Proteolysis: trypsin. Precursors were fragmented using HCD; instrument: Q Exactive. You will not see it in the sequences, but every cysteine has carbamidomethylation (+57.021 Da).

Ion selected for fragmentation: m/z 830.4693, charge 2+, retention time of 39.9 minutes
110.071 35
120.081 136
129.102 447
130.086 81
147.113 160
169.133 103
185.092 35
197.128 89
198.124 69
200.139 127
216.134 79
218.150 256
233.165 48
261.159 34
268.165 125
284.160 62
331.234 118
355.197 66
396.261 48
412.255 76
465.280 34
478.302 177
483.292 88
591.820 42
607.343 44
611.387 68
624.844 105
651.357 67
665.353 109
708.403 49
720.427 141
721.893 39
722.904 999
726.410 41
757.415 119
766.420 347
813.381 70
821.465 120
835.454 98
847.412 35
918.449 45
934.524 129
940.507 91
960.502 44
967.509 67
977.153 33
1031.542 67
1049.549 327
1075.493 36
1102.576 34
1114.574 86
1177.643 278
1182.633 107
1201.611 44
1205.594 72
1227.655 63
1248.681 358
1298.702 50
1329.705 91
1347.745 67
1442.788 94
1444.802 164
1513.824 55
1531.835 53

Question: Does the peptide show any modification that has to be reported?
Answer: No modification to report.

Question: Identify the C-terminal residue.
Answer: Lysine [K].

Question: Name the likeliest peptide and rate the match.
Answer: KSPVAKDVDLEFLAK [99%]

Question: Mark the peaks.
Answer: F immonium 120.08, y1-H2O 129.10, y1-NH3 130.09, y1 147.11, int. PV-CO 169.13, int. SP 185.09, int. PV 197.13, b2-H2O 198.12, y2-H2O 200.14, b2 216.13, y2 218.15, int. FL-CO 233.17, int. FL 261.16, int. PVA 268.17, int. SPV 284.16, y3 331.23, b7-NH3^2 355.20, int. PVAK 396.26, b4 412.26, b5-H2O 465.28, y4 478.30, b5 483.29, b11^2 591.82, y5 607.34, b6 611.39, y11^2 624.84, b12^2 665.35, b7-H2O 708.40, y6 720.43, b13^2 721.89, y13^2 722.90, b7 726.41, b14^2 757.42, y14^2 766.42, parent-H2O^2 821.47, y7 835.45, y8 934.52, b9 940.51, y9-H2O 1031.54, y9 1049.55, y10 1177.64, b11 1182.63, y11 1248.68, b12 1329.71, y12 1347.75, b13 1442.79, y13 1444.80, b14 1513.82, y14 1531.84

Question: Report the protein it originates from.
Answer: Transitional endoplasmic reticulum ATPase (VCP, P55072), residues 663 to 677.

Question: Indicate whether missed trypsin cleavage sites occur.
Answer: The sequence shows 2: after K1 and K6.

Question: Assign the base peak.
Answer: m/z 722.904: y13^2, the last 13 residues (PVAKDVDLEFLAK), charge 2+.

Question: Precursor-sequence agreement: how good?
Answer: The mass error is -0.2 ppm, as the calculated m/z is 830.4694.